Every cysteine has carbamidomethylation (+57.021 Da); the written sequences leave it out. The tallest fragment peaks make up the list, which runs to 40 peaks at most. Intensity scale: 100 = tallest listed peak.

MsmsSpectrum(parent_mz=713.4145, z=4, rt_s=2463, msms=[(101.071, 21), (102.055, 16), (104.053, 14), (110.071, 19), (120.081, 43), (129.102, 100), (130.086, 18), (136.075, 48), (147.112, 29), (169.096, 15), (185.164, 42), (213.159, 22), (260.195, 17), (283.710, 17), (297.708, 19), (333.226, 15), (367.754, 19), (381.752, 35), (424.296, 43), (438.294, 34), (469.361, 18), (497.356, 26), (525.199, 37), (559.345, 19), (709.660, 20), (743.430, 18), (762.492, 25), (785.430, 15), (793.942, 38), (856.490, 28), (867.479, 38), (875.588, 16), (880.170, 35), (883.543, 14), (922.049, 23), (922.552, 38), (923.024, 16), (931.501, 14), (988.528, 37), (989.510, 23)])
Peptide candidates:
1. RLKVPPAINQFTQALDRQTATQLLK, probable, 90%
Chemical formula: C127H216N38O36 | Error: +1.7 ppm | Bonds covered: 10 of 24 | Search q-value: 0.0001 | Protein match: Large ribosomal subunit protein eL8 (RPL7A, P62424) | Protein's organism: Homo sapiens | Observed mass: 2849.629 Da | Residues the ladder does not order: R1-V4, P6-A7, Q13-L23
Labelled peaks: 101.071 imm Q; 120.081 imm F; 129.102 y1-H2O; 130.086 y1-NH3; 147.112 y1; 169.096 internal PA; 260.195 y2; 297.708 b5(2+); 381.752 b7(2+); 438.294 b8(2+); 469.361 a4; 497.356 b4; 559.345 b10(2+); 743.430 y13(2+); 762.492 b7; 785.430 y21(3+); 793.942 y14(2+); 867.479 y15(2+); 875.588 b8; 931.501 y16(2+); 988.528 y17(2+)

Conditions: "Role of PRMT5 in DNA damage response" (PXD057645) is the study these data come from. Sample origin: Homo sapiens. For digestion, trypsin was used. Which instrument and fragmentation? Orbitrap Exploris 240 and HCD.